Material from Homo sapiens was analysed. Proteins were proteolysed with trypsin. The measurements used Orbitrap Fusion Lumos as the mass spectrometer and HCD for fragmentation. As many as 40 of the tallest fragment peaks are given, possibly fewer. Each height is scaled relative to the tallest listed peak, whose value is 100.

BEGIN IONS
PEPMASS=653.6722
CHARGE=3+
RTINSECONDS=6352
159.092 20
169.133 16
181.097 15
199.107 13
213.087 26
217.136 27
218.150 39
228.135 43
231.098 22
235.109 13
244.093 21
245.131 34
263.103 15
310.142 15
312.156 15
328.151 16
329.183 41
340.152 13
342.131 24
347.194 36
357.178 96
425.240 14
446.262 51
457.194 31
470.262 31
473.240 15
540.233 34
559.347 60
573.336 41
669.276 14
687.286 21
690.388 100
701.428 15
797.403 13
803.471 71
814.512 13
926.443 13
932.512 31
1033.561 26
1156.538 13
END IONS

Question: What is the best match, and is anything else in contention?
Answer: INELPTEETEIMIVQ[Deamidated]AK, confident

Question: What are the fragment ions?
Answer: 181.10 -> internal PT-H2O, 199.11 -> internal PT, 213.09 -> internal TE-H2O, 217.14 -> internal IM-CO, 218.15 -> y2, 228.14 -> b2, 231.10 -> internal TE, 244.09 -> internal NE, 245.13 -> internal IM, 310.14 -> internal PTE-H2O, 328.15 -> internal PTE, 329.18 -> a3, 340.15 -> b3-NH3, 347.19 -> y3, 357.18 -> b3, 446.26 -> y4, 457.19 -> internal PTEE, 470.26 -> b4, 559.35 -> y5, 687.29 -> internal PTEETE, 690.39 -> y6, 797.40 -> b7, 803.47 -> y7, 926.44 -> b8, 932.51 -> y8, 1033.56 -> y9, 1156.54 -> b10

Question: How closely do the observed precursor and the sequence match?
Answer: Error +1.5 ppm vs. calculated m/z 653.6712.

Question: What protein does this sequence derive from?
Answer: Bromodomain-containing protein 4 (BRD4, O60885), residues 161 to 177.

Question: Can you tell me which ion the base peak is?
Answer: m/z 690.388, ion y6, the last 6 residues (MIVQAK), charge 1+.